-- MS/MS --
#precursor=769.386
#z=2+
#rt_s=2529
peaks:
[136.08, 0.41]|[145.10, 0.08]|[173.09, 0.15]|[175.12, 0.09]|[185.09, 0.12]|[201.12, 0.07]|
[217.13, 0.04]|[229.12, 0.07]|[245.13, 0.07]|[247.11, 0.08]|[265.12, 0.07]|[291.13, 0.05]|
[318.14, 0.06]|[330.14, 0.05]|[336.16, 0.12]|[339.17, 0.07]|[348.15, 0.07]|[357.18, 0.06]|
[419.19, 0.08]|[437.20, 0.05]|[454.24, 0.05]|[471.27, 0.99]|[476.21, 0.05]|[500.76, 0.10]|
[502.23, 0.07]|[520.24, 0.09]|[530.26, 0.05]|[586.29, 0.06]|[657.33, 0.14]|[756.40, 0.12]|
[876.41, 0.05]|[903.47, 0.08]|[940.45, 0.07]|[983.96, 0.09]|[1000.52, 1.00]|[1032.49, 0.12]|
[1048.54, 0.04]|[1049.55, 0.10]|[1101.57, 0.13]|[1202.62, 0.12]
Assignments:
y1: 175.12
y4: 471.27
y5: 586.29
y6: 657.33
y7: 756.40
y8: 903.47
y9: 1000.52
y9^2+: 500.76
y10: 1101.57
y11: 1202.62
b2: 173.09
b3: 336.16
b4: 437.20
y4-NH3: 454.24
b3-H2O: 318.14
b4-H2O: 419.19
b5-H2O: 520.24
a2: 145.10
internal PF-CO: 217.13
internal PF: 245.13
internal YT-H2O: 247.11
internal YT: 265.12
internal PFVAD: 530.26
imm(Y): 136.08
Proposed sequence: TAYTTPFVADPAQR
Reliability: 99%
Mods: none | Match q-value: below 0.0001 | Organism: Frankia alni | Measured neutral mass: 1536.757 Da | Order not fixed by the main ion series: T1-A2, P11-Q13

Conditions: Organism(s): Frankia alni ACN14a. Experimental condition: strain: ACN14a. For digestion, trypsin was used. Instrument: Q Exactive.